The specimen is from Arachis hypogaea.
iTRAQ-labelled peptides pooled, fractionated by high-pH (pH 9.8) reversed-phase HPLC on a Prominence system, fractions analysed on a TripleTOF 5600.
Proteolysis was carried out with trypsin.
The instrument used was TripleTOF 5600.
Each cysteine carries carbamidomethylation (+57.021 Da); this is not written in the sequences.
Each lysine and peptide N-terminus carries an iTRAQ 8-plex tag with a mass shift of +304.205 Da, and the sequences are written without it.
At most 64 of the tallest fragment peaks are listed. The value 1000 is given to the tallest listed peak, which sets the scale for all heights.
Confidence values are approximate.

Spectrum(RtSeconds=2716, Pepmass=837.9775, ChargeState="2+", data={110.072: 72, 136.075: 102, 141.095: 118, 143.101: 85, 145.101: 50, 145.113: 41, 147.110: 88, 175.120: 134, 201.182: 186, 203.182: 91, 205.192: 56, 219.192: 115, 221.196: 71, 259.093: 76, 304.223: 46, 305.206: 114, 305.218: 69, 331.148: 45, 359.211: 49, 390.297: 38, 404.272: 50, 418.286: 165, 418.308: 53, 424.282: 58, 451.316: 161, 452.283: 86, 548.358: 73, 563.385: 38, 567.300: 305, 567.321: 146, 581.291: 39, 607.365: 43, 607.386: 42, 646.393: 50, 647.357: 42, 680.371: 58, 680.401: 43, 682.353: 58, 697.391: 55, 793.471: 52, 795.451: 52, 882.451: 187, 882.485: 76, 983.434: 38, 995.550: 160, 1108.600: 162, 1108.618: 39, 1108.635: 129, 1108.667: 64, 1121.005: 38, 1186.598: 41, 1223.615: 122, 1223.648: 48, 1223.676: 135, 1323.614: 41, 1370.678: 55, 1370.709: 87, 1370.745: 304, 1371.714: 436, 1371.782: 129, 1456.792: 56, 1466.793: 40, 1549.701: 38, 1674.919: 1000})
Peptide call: FDIISLTGSYVR (confidence 0.99)
PTMs: only the fixed ones; Monoisotopic mass: 1673.9295 Da; Matched intensity: 22%; Bond coverage: 7 of 11; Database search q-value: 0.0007; Neutral mass: 1673.940 Da
Peak identities: {"b2": 567.300, "y8": 882.451, "y9": 995.550, "y11": 1223.676, "y1": 175.120, "y10": 1108.635, "immonium Y": 136.075, "b1": 452.283, "y6": 682.353, "a1": 424.282, "b4": 793.471, "y7": 795.451, "b3": 680.401}